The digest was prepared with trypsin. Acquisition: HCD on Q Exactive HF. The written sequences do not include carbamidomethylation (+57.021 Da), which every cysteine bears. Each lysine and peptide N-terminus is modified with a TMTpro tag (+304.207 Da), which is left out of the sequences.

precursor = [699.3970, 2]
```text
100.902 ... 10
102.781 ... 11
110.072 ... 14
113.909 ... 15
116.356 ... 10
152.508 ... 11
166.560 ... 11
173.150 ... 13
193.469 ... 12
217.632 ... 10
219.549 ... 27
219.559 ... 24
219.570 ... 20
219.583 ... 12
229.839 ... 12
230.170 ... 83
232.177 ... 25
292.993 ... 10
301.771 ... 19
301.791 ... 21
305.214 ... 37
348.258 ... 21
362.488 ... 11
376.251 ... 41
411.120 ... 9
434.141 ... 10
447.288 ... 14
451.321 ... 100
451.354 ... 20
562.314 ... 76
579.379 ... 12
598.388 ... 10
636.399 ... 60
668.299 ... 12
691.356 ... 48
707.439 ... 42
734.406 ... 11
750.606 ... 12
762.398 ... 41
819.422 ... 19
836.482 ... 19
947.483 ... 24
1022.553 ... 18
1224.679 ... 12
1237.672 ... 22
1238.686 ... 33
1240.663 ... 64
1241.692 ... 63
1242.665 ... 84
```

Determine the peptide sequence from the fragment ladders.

Since the precursor at m/z 699.3970 has charge 2+, its neutral mass is 1396.779 Da.

Beginning at water plus a proton (19.018), read the y ions from the C-terminus:
y1 451.321: +432.303 = K(+304.21)
y2 579.379: +128.058 = Q
y3 636.399: +57.020 = G
y4 707.439: +71.040 = A
y5 836.482: +129.043 = E
y? 1022.553: +186.071 = tentatively W, or A + D, or E + G, order unknown
Taking the last y ion from MH+ leaves 375.23 = A with the terminal +304.21

b series, read from the N-terminus, beginning at a proton (1.007):
b1 376.251: +375.244 = A with the terminal +304.21
b2 447.288: +71.037 = A
b3 562.314: +115.026 = D
b4 691.356: +129.042 = E
b5 762.398: +71.042 = A
b6 819.422: +57.024 = G
b7 947.483: +128.061 = Q
From the end of the b ladder to the whole peptide (MH+, less water): 432.29 = K(+304.21)

The peptide AADEAGQK is the match, with a theoretical mass of 1396.781 Da.

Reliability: confident
Interpreted peaks: cleaved tag (305.21), a1 (348.26), b1 (376.25), b2 (447.29), y1 (451.32), b3 (562.31), y2 (579.38), y3 (636.40), b4 (691.36), y4 (707.44), a5 (734.41), b5 (762.40), b6 (819.42), y5 (836.48), b7 (947.48), y7 (1022.55)